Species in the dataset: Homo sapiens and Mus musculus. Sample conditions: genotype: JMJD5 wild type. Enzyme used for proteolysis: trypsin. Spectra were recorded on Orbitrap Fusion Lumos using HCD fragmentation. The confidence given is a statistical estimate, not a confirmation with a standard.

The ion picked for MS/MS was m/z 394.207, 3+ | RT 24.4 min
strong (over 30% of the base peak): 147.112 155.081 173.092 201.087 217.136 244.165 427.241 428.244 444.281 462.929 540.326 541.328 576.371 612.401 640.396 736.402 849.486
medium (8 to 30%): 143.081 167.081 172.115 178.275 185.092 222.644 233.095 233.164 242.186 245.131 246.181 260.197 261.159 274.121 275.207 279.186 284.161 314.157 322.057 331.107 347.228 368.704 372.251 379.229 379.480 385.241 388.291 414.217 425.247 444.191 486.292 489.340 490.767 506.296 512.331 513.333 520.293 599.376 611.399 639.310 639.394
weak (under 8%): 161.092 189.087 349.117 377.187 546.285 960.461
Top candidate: AEMLC[+57.0215]STLKK
Match confidence: 0.99
Formula: C49H89N13O16S2; Theoretical neutral mass: 1179.5992 Da; Share of listed intensity explained: 30%; Bond coverage: 8 of 9; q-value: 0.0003; Neutral mass: 1179.599 Da; Order taken from the database: A1-E2
Peak annotations:
- 147.11: y1
- 275.21: y2
- 388.29: y3
- 489.34: y4
- 576.37: y5
- 736.40: y6
- 368.70: y6^2
- 849.49: y7
- 425.25: y7^2
- 490.77: y8^2
- 201.09: b2
- 546.29: y9-18^2
- 173.09: a2
- 331.11: int C[+57.0215]ST-18
- 349.12: int C[+57.0215]ST